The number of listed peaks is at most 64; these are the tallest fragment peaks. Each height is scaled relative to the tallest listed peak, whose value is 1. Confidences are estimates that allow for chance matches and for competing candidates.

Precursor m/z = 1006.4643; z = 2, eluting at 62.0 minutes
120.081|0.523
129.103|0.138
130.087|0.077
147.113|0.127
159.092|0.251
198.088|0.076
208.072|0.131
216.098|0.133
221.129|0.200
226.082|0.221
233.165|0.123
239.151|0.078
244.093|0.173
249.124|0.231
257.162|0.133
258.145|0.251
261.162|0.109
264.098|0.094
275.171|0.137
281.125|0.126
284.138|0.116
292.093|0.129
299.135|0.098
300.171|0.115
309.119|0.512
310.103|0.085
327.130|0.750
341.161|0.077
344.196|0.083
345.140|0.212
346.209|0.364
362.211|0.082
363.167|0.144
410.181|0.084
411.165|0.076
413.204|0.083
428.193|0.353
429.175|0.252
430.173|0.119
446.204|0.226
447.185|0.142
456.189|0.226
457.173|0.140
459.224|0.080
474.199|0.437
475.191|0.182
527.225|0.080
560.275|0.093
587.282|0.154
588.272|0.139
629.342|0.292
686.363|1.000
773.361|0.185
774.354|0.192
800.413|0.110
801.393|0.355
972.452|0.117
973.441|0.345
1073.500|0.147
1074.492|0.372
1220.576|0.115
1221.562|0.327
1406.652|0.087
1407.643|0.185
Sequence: ENTFLWFTGDN(deam)GPWAQK - near certain
PTMs: deamidation on N11
Chemical formula: C94H126N22O28
Precursor error: +1.4 ppm
Explained intensity: 70%
Cleavages seen: 12 of 16
Protein's organism: Homo sapiens
Peak assignments: 147.113 (y1), 275.171 (y2), 346.209 (y3), 629.342 (y5), 686.363 (y6), 801.393 (y7), 973.441 (y9), 1074.492 (y10), 1221.562 (y11), 1407.643 (y12), 244.093 (b2), 345.140 (b3), 129.103 (y1-H2O), 130.087 (y1-NH3), 257.162 (y2-H2O), 258.145 (y2-NH3), 226.082 (b2-H2O), 327.130 (b3-H2O), 474.199 (b4-H2O), 587.282 (b5-H2O), 588.272 (b5-NH3), 773.361 (b6-H2O), 774.354 (b6-NH3), 216.098 (a2), 221.129 (TF-CO internal), 233.165 (FL-CO internal), 249.124 (TF internal), 261.162 (FL internal), 284.138 (PW internal), 300.171 (LW internal), 341.161 (GPW internal), 344.196 (TFL-H2O internal), 362.211 (TFL internal), 363.167 (NTF internal), 456.189 (N(deam)GPW internal), 120.081 (immonium F), 159.092 (immonium W)

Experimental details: This sample is of Homo sapiens origin. Enzyme used for proteolysis: trypsin. Ions fragmented via HCD.